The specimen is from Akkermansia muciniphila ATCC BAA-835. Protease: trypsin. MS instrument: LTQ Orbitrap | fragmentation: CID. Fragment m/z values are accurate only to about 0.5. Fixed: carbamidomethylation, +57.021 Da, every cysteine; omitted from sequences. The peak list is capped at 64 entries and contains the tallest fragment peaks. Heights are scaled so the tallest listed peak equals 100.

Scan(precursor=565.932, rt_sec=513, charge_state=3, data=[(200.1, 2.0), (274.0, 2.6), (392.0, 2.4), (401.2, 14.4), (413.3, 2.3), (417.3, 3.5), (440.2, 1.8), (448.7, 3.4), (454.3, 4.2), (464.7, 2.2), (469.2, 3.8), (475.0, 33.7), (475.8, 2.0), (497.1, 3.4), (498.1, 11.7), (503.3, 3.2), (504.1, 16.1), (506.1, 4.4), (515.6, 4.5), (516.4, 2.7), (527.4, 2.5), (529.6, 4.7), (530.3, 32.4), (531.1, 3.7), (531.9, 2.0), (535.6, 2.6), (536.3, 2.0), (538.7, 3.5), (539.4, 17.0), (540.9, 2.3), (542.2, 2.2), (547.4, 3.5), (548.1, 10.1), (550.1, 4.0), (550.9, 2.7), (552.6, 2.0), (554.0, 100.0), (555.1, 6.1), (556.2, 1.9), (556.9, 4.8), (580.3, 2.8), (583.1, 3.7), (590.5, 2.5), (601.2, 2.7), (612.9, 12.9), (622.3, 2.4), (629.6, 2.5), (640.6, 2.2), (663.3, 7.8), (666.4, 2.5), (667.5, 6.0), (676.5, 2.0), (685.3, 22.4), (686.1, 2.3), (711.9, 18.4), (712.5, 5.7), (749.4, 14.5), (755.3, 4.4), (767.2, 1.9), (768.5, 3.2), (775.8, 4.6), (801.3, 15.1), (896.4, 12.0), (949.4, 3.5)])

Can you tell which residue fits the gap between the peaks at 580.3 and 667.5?
Taking the difference yields 87.2, in agreement with serine (S), residue mass 87.0.

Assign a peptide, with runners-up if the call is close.
EGSPTM[Oxidation]KPGQSYQNR - very high

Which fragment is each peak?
[(417.3, "y3"), (580.3, "y4"), (667.5, "y5"), (949.4, "y8"), (539.4, "y9²⁺"), (612.9, "y10²⁺"), (663.3, "y11²⁺"), (711.9, "y12²⁺"), (755.3, "y13²⁺"), (504.1, "y13³⁺"), (274.0, "b3"), (530.3, "y9-H2O²⁺"), (498.1, "y13-H2O³⁺"), (454.3, "b5-H2O"), (601.2, "b6-H2O"), (475.0, "y12³⁺ or y8²⁺")]